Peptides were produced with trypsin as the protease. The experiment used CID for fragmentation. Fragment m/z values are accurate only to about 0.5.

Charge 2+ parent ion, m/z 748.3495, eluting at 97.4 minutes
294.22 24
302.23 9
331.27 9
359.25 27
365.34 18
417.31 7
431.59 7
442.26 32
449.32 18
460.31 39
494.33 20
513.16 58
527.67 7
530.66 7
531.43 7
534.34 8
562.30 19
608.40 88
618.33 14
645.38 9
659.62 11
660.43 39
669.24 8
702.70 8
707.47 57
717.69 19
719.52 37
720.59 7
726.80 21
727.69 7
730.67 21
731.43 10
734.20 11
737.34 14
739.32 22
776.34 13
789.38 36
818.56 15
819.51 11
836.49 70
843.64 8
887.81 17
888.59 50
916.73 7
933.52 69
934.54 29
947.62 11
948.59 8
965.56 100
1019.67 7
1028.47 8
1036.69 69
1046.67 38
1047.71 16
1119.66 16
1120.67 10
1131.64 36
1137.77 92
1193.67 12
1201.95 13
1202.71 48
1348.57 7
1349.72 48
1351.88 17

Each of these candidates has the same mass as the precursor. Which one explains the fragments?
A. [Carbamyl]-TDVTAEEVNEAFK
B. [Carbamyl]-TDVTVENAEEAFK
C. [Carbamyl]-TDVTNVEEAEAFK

Candidate A. How many b and y ions match? 20 for A, 12 for B and 12 for C.

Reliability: 0.90
Annotated peaks: y8 = 965.56, y10 = 1137.77, y5 = 608.40, y7 = 836.49, y9 = 1036.69, y6 = 707.47, b8 = 888.59, b12 = 1349.72, b11 = 1202.71, b6 = 660.43, b4 = 460.31, b10 = 1131.64, b7 = 789.38, b4-H2O = 442.26, b3 = 359.25, y2 = 294.22, precursor-H2O++ = 739.32, y4 = 494.33, y3 = 365.34, y12 = 1351.88, y10-H2O = 1119.66, y7-H2O = 818.56, y8-H2O = 947.62, y10-H2O isotope = 1120.67, a3 = 331.27, y8-H2O isotope = 948.59, y9-NH3 = 1019.67